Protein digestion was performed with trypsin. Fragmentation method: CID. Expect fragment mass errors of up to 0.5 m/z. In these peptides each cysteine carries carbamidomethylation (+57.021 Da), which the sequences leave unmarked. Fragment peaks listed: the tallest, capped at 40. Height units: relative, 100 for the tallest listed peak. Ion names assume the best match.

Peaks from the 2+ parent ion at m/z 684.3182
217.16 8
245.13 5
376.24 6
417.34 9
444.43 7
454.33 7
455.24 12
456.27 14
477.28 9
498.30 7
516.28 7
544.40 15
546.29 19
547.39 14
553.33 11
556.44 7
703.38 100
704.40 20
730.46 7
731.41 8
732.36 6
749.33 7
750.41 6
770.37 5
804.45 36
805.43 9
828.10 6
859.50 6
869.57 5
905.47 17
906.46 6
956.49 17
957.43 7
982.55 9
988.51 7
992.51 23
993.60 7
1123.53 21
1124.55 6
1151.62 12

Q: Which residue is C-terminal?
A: R, arginine.

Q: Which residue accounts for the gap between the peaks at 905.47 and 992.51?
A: The separation is 87.04, consistent with serine (S) at residue mass 87.03.

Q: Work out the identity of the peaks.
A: 217.16: a2 | 376.24: b3 | 444.43: y8-H2O++ | 477.28: y4 | 546.29: b5-H2O | 553.33: y10-H2O++ | 703.38: y6 | 704.40: y6 M+1 | 804.45: y7 | 805.43: y7 M+1 | 905.47: y8 | 906.46: y8 M+1 | 992.51: y9 | 993.60: y9 M+1 | 1123.53: y10 | 1124.55: y10 M+1

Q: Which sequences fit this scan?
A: MIMSTTPESQSR, probability 99%

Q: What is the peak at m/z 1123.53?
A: That peak, m/z 1123.53, is y10: the last 10 residues (MSTTPESQSR), charge 1+.

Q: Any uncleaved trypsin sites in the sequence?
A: No site was missed.